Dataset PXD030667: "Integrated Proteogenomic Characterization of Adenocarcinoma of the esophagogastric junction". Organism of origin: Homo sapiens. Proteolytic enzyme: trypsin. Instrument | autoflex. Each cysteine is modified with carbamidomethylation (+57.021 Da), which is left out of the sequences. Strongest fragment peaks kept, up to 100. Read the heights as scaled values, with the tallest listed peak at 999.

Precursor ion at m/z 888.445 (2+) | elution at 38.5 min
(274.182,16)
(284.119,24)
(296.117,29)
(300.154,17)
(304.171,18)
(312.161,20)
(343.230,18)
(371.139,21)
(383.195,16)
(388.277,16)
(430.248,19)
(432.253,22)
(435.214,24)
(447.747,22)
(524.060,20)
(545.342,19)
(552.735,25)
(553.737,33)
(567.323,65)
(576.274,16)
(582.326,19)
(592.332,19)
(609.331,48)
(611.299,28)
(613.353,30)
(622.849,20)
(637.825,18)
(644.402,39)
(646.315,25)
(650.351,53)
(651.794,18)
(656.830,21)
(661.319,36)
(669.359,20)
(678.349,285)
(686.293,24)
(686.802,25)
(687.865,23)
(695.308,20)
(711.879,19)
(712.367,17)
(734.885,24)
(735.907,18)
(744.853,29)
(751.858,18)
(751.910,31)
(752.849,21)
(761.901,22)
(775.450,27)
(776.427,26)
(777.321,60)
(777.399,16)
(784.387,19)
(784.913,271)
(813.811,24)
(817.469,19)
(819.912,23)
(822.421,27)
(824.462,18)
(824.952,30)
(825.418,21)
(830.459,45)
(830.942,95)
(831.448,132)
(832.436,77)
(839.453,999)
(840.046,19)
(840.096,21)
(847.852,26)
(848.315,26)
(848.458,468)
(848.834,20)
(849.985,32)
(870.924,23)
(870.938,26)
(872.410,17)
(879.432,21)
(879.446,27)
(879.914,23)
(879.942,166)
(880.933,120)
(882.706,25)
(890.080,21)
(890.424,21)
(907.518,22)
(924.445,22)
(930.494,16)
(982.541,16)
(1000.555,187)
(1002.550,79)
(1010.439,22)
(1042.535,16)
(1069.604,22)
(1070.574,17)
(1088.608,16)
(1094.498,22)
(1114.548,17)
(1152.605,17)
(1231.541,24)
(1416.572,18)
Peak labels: 274.182 (y2), 545.342 (y5), 644.402 (y6), 775.450 (y7), 1000.555 (y9), 784.387 (y13 2+), 819.912 (y14 2+), 609.331 (b5), 1231.541 (b10), 695.308 (b12 2+), 751.858 (b13 2+), 982.541 (y9-H2O), 613.353 (y11-H3PO4 2+), 304.171 (b3-H2O), 435.214 (b4-H2O), 678.349 (b6-H3PO4), 646.315 (b12-H3PO4 2+), 686.293 (b12-H2O 2+), 686.802 (b12-NH3 2+), 839.453 (precursor-H3PO4 2+), 879.432 (precursor-H2O 2+), 879.942 (precursor-NH3 2+)
Best hit: HAIMRS[Phospho]PQMVSAIVR
Posterior probability: 99%
Molecular formula: C72H127N24O22PS2
Theoretical neutral mass: 1774.8736 Da
Matched intensity: 41%
Bond coverage: 9 of 14
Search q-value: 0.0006
Protein: Catenin beta-1 (CTNNB1, P35222)
Organism: Homo sapiens
Precursor neutral mass: 1774.875 Da